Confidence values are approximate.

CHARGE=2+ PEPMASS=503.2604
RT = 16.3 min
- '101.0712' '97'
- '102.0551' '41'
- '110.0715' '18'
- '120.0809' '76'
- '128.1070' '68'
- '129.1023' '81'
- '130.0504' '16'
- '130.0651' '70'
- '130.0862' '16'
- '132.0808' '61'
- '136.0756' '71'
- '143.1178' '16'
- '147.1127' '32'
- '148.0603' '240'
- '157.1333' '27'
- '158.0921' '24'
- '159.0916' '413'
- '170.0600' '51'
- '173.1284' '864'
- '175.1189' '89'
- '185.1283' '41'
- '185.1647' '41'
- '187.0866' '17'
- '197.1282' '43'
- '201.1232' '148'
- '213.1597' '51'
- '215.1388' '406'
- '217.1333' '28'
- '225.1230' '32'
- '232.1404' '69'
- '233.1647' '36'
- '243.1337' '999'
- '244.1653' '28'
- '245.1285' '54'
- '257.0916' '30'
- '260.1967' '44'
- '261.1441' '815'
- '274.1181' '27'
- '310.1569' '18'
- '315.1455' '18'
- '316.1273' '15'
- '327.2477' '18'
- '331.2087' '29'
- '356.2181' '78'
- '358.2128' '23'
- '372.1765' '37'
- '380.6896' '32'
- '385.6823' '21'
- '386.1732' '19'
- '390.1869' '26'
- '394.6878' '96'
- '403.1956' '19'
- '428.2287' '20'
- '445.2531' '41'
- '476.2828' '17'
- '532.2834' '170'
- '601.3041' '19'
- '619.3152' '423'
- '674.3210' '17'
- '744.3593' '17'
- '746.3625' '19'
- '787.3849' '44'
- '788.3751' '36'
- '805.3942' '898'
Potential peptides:
  TVWSSNVGR 0.99
Modifications: none
Chemical formula: C43H68N14O14
Error: +2.3 ppm
Protein's organism: Homo sapiens
Residues whose order the peaks leave open: T1-V2
Annotated peaks:
- '101.0712' '97' ?
- '102.0551' '41' ?
- '110.0715' '18' ?
- '120.0809' '76' ?
- '128.1070' '68' ?
- '129.1023' '81' ?
- '130.0504' '16' ?
- '130.0651' '70' ?
- '130.0862' '16' ?
- '132.0808' '61' ?
- '136.0756' '71' ?
- '143.1178' '16' ?
- '147.1127' '32' ?
- '148.0603' '240' ?
- '157.1333' '27' ?
- '158.0921' '24' y_1-NH3
- '159.0916' '413' immonium W
- '170.0600' '51' ?
- '173.1284' '864' a_2
- '175.1189' '89' y_1
- '185.1283' '41' ?
- '185.1647' '41' ?
- '187.0866' '17' ?
- '197.1282' '43' ?
- '201.1232' '148' b_2
- '213.1597' '51' ?
- '215.1388' '406' ?
- '217.1333' '28' ?
- '225.1230' '32' ?
- '232.1404' '69' y_2
- '233.1647' '36' ?
- '243.1337' '999' ?
- '244.1653' '28' ?
- '245.1285' '54' ?
- '257.0916' '30' ?
- '260.1967' '44' ?
- '261.1441' '815' ?
- '274.1181' '27' internal WS
- '310.1569' '18' ?
- '315.1455' '18' ?
- '316.1273' '15' ?
- '327.2477' '18' ?
- '331.2087' '29' y_3
- '356.2181' '78' ?
- '358.2128' '23' ?
- '372.1765' '37' ?
- '380.6896' '32' ?
- '385.6823' '21' ?
- '386.1732' '19' ?
- '390.1869' '26' ?
- '394.6878' '96' y_7-NH3 2+
- '403.1956' '19' ?
- '428.2287' '20' y_4-NH3
- '445.2531' '41' y_4
- '476.2828' '17' ?
- '532.2834' '170' y_5
- '601.3041' '19' y_6-H2O
- '619.3152' '423' y_6
- '674.3210' '17' ?
- '744.3593' '17' ?
- '746.3625' '19' ?
- '787.3849' '44' y_7-H2O
- '788.3751' '36' y_7-NH3
- '805.3942' '898' y_7

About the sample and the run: Material from Homo sapiens was analysed. Recorded for this sample: method: Q Exactive, LC-MS/MS. Fragmentation: HCD.